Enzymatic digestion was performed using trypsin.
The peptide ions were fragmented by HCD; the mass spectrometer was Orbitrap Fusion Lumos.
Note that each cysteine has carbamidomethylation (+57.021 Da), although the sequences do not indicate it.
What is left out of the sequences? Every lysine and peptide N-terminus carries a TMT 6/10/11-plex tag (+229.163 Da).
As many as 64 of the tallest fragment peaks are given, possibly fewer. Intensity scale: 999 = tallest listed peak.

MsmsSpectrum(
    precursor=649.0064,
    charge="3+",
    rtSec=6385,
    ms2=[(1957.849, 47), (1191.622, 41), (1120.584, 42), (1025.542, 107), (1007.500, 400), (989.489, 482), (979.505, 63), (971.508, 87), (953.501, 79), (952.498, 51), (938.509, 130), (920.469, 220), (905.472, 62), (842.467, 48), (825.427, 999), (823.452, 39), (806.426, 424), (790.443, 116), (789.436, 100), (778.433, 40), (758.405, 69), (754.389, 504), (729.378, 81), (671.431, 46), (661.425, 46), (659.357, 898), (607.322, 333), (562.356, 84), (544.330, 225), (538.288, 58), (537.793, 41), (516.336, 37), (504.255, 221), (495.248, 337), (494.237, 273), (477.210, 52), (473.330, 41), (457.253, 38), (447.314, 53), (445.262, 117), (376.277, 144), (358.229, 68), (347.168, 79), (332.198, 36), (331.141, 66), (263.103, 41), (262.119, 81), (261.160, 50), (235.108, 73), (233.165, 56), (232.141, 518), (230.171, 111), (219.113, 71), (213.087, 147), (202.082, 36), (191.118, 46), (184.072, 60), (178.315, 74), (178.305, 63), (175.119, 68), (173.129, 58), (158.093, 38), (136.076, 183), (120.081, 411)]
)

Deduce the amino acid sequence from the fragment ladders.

The uncharged mass of the precursor at m/z 649.0064 (3+) is 1943.997 Da.

We read the y series from the C-terminus, starting from water plus a proton (19.018):
y1 175.119: +156.101 = R
y2 232.141: +57.022 = G
y3 347.168: +115.027 = D
y4 494.237: +147.069 = F
y5 607.322: +113.085 = L/I
y6 754.389: +147.067 = F
y7 825.427: +71.038 = A
y8 938.509: +113.082 = L/I
y9 1025.542: +87.033 = S
Gap between the last y ion and the whole peptide (MH+): 919.46 = an unassigned stretch

Start at 1.007 (a proton) and follow the b series from the N-terminus:
b1 358.229: +357.222 = Q with the terminal +229.16
b2 445.262: +87.033 = S
b3 544.330: +99.068 = V
b4 659.357: +115.027 = D
b5 806.426: +147.069 = F
b6 920.469: +114.043 = N
b7 1007.500: +87.031 = S
b8 1120.584: +113.084 = L/I
b9 1191.622: +71.038 = A

This spectrum was matched to QSVDFNSIAFLFDGR, which has a computed mass of 1943.994 Da. The mass differences alone cannot distinguish L from I.

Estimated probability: 0.99
Identified fragments: y1 (175.119) | y2 (232.141) | y3 (347.168) | y4 (494.237) | y5 (607.322) | y6 (754.389) | y7 (825.427) | y8 (938.509) | y9 (1025.542) | b1 (358.229) | b2 (445.262) | b3 (544.330) | b4 (659.357) | b5 (806.426) | b6 (920.469) | b7 (1007.500) | b8 (1120.584) | b9 (1191.622) | y1-NH3 (158.093) | y4-NH3 (477.210) | b7-H2O (989.489) | a3 (516.336) | a5 (778.433) | a7 (979.505) | internal-NS-H2O (184.072) | internal-AF-CO (191.118) | internal-NS (202.082) | internal-AF (219.113) | internal-FL-CO (233.165) | internal-DF-CO (235.108) | internal-FL (261.160) | internal-FN (262.119) | internal-DF (263.103) | internal-IAF (332.198) | imm(F) (120.081) | intact tag (230.171)